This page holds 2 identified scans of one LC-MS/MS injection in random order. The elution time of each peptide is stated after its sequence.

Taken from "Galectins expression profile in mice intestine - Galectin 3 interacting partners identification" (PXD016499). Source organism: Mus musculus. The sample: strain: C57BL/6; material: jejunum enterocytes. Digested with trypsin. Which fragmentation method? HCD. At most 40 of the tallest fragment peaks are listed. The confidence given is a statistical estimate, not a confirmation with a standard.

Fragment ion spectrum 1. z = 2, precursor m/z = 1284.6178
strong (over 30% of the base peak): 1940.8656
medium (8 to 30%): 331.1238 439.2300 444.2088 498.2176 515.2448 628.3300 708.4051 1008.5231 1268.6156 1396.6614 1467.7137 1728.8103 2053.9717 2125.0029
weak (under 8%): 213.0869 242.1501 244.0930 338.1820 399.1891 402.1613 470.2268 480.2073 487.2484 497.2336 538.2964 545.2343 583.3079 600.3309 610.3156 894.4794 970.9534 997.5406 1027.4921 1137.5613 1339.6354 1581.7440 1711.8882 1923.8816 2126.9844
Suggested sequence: SDQIALPDFNAGAMENWGLVTYR
Conf.: 99%
Assigned peaks:
  213.0869 PD internal
  242.1501 QI internal
  244.0930 DQ internal
  331.1238 b3
  338.1820 y2
  439.2300 y3
  444.2088 b4
  487.2484 a5
  497.2336 b5-H2O
  498.2176 b5-NH3
  515.2448 b5
  538.2964 y4
  545.2343 PDFNA internal
  600.3309 a6
  610.3156 b6-H2O
  628.3300 b6
  708.4051 y6
  894.4794 y7
  970.9534 y17²⁺
  1008.5231 y8
  1027.4921 y18²⁺
  1137.5613 y9
  1268.6156 y10
  1339.6354 y11
  1396.6614 y12
  1467.7137 y13
  1581.7440 y14
  1728.8103 y15
  1923.8816 y17-NH3
  1940.8656 y17
  2053.9717 y18
  2125.0029 y19
tR = 100.3 min

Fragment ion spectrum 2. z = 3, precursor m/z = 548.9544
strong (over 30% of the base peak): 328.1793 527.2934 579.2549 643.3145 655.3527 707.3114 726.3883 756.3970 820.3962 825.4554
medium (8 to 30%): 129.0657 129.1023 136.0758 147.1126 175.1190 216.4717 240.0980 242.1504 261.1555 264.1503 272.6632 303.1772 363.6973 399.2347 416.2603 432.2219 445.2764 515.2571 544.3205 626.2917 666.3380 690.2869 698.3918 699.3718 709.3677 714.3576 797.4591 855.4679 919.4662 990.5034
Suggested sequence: RELQQAVLQM[Oxidation]EQR
Conf.: 99%
Assigned peaks:
  175.1190 y1
  242.1504 LQ internal
  264.1503 b4²⁺
  303.1772 y2
  328.1793 b5²⁺
  363.6973 b6²⁺
  399.2347 b3
  432.2219 y3
  515.2571 y4-CH4SO
  527.2934 b4
  579.2549 y4
  643.3145 y5-CH4SO
  655.3527 b5
  690.2869 y5-NH3
  698.3918 a6
  707.3114 y5
  709.3677 b6-NH3
  726.3883 b6
  756.3970 y6-CH4SO
  797.4591 a7
  820.3962 y6
  825.4554 b7
  855.4679 y7-CH4SO
  919.4662 y7
  990.5034 y8
tR = 34.1 min